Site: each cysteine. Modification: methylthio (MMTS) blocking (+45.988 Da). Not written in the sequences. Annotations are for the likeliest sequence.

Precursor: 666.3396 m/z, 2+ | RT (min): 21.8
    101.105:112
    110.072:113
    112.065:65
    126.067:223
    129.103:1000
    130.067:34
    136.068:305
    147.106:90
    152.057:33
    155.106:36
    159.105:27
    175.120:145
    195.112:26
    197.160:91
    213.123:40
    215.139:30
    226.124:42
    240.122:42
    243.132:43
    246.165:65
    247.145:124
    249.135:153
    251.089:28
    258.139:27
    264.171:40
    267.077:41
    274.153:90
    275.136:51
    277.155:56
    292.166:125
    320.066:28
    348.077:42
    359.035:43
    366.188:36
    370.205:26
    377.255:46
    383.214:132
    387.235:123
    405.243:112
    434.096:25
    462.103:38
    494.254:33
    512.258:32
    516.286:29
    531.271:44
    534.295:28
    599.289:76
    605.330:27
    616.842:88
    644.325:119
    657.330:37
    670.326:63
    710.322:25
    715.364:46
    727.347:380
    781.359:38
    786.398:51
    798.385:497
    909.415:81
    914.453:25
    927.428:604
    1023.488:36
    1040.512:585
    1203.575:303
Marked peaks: imm. H (110.072); y1 (175.120); internal IE-CO (215.139); internal IE (243.132); a2 (264.171); b2-H2O (274.153); b2-NH3 (275.136); internal YI (277.155); b2 (292.166); y3-NH3 (366.188); a3 (377.255); y3 (383.214); b3-H2O (387.235); y4 (512.258); b4-H2O (516.286); b4 (534.295); y5 (599.289); b5 (605.330); parent-H2O++ (657.330); y6 (670.326); y7-NH3 (710.322); y7 (727.347); y8-NH3 (781.359); y8 (798.385); y9-H2O (909.415); y9 (927.428); y10-NH3 (1023.488); y10 (1040.512); y11 (1203.575)
Likeliest peptide: KYIEAGASEHAR
Conf.: near certain, 99%
Formula: C57H90N18O19; Monoisotopic mass: 1330.6630 Da; Matched intensity: 54%; Observed mass: 1330.665 Da; Stretches of unproven order: H10-A11

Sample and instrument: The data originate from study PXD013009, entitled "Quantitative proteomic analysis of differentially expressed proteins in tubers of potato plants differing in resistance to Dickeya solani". Species of origin: Solanum tuberosum. Sample conditions: material: tuber tissue. Digest: trypsin. The mass spectrometer was Q Exactive.